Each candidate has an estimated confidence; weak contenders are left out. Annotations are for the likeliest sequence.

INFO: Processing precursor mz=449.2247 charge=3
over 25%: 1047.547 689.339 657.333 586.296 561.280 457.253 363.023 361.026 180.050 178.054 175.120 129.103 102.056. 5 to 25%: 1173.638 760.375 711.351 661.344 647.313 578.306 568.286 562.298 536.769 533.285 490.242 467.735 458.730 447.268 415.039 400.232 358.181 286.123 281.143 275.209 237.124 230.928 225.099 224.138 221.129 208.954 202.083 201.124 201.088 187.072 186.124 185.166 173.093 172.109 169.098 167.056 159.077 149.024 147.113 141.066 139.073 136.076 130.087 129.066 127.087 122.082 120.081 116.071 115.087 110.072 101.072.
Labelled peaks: y1 175.12, y3++ 172.11, y4 400.23, y5 457.25, y6 586.30, y7 657.33, b4 490.24, b5 561.28, b5++ 281.14, b6 689.34, b7 760.38, y6-H2O 568.29, a5 533.29, a6 661.34, imm(Q) 101.07, imm(E) 102.06, imm(F) 120.08
Leading candidate: FRDAAQAEGGPAR (99%)
PTMs: none | Calculated monoisotopic mass: 1344.6535 Da | Precursor mass error: -0.9 ppm | Matched intensity: 36% | Backbone bonds with an ion: 8 of 12 | Source protein: Nitric oxide-associated protein 1 (Noa1, Q9JJG9) | Residues: 165-177 | Protein's organism: Mus musculus | Observed mass: 1344.652 Da

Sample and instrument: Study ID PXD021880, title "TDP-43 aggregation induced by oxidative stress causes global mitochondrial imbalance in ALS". The origin of the sample is Mus musculus. Cleaved with trypsin. The measurements were made on Q Exactive HF. Where isotope peaks gave a fragment's charge, it was converted to its singly charged m/z.